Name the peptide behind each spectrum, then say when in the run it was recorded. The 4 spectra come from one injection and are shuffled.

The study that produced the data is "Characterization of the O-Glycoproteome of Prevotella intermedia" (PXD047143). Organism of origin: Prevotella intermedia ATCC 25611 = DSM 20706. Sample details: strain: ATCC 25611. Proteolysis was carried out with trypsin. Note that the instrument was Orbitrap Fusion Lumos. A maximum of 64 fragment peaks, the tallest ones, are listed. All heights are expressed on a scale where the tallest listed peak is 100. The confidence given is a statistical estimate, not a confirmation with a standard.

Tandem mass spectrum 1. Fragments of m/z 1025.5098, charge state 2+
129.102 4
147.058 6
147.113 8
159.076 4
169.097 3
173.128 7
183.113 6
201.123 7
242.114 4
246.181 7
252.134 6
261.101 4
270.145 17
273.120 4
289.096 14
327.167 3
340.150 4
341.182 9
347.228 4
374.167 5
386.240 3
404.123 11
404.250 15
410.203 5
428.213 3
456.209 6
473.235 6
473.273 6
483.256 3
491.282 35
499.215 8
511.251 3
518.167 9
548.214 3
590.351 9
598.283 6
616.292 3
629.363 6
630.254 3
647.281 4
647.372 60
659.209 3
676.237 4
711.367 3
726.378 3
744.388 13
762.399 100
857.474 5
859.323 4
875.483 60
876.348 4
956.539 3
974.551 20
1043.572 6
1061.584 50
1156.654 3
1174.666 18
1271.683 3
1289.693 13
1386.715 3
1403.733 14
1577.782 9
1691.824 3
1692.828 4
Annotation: 147.113 [y1], 246.181 [y2], 347.228 [y3], 404.250 [y4], 491.282 [y5], 590.351 [y6], 647.372 [y7], 762.399 [y8], 875.483 [y9], 974.551 [y10], 1061.584 [y11], 1174.666 [y12], 1289.693 [y13], 1403.733 [y14], 1577.782 [y15], 1691.824 [y16], 201.123 [b2], 473.235 [b5], 647.281 [b6], 876.348 [b8], 129.102 [y1-H2O], 386.240 [y4-H2O], 473.273 [y5-H2O], 629.363 [y7-H2O], 744.388 [y8-H2O], 857.474 [y9-H2O], 956.539 [y10-H2O], 1043.572 [y11-H2O], 1156.654 [y12-H2O], 1271.683 [y13-H2O], 1386.715 [y14-NH3], 183.113 [b2-H2O], 270.145 [b3-H2O], 341.182 [b4-H2O], 456.209 [b5-NH3], 630.254 [b6-NH3], 859.323 [b8-NH3], 173.128 [a2], 159.076 [internal SA], 261.101 [internal NC(+71.04)-CO], 273.120 [internal SAN], 289.096 [internal NC(+71.04)], 374.167 [internal TSAN], 404.123 [internal C(+71.04)ND], 518.167 [internal NC(+71.04)ND], 1692.828 [y16 13C]
Candidate: VTSANC(+71.04)NDLSVIDGVSGTVK, probability 0.90
Retention time: 36.8 min

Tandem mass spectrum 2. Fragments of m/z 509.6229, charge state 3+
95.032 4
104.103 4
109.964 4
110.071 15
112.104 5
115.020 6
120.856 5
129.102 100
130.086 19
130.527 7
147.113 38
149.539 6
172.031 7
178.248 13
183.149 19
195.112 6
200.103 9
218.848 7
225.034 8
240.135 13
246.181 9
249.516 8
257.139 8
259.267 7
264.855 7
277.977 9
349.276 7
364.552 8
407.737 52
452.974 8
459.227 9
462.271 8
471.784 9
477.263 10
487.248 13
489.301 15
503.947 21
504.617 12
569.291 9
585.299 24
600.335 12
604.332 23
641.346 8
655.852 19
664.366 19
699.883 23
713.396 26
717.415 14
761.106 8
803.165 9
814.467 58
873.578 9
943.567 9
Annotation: 147.113 [y1], 246.181 [y2], 489.301 [y5], 604.332 [y6], 717.415 [y7], 814.467 [y8], 407.737 [y8++], 471.784 [y9++], 600.335 [y12++], 664.366 [y13++], 699.883 [y14++], 585.299 [b6], 713.396 [b7], 462.271 [b9++], 641.346 [b13++], 129.102 [y1-H2O], 130.086 [y1-NH3], 655.852 [y13-NH3++], 503.947 [parent-NH3+++], 200.103 [internal AQ], 569.291 [internal PIDTAA]
Candidate: KAQGAEKPIDTAAVK, probability 0.99
Retention time: 19.5 min

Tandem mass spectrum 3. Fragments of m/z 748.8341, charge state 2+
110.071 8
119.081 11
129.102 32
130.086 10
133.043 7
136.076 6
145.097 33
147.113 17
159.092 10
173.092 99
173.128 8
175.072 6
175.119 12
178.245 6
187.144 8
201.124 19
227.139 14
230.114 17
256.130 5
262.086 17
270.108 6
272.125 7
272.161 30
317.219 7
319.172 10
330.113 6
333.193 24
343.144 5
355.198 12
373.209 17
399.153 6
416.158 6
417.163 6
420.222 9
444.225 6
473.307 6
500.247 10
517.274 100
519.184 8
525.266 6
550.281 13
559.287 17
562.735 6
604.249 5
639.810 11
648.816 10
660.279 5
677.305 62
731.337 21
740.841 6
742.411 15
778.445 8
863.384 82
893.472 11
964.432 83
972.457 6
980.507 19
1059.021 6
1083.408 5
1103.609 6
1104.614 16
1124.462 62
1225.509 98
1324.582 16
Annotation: 175.119 [y1], 319.172 [y3], 420.222 [y4], 517.274 [y5], 677.305 [y6], 863.384 [y7], 964.432 [y8], 1124.462 [y9], 562.735 [y9++], 1225.509 [y10], 1324.582 [y11], 173.092 [b2], 272.161 [b3], 373.209 [b4], 500.247 [y5-NH3], 660.279 [y6-NH3], 604.249 [y10-H2O++], 355.198 [b4-H2O], 145.097 [a2], 173.128 [internal VT-CO], 201.124 [internal VT], 256.130 [internal PTG], 262.086 [internal TC(+57.02)], 416.158 [internal C(+57.02)PTG], 133.043 [C(cam) immonium], 159.092 [W immonium]
Candidate: TAVTC(+57.02)TWC(+57.02)PTGSR, probability 0.99
Retention time: 28.9 min

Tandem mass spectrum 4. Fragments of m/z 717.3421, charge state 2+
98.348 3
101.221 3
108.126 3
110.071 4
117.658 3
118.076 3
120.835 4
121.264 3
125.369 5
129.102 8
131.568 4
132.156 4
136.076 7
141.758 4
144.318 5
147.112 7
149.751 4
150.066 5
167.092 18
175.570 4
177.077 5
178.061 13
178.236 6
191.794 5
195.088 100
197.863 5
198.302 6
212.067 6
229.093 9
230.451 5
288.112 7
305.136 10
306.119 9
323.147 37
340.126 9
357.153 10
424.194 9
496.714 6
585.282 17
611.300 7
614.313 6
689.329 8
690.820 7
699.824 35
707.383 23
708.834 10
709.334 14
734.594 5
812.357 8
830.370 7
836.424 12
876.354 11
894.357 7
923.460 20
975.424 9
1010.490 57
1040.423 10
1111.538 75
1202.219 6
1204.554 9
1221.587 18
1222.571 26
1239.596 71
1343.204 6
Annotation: 707.383 [y6], 836.424 [y7], 923.460 [y8], 1010.490 [y9], 1111.538 [y10], 1239.596 [y11], 195.088 [b2], 323.147 [b3], 424.194 [b4], 1221.587 [y11-H2O], 1222.571 [y11-NH3], 611.300 [y11-H2O++], 177.077 [b2-H2O], 305.136 [b3-H2O], 306.119 [b3-NH3], 167.092 [a2], 708.834 [parent-NH3++], 110.071 [H immonium], 709.334 [parent-NH3++ 13C]
Candidate: GHQTSSEGSFQIR, probability 0.99
Retention time: 22.4 min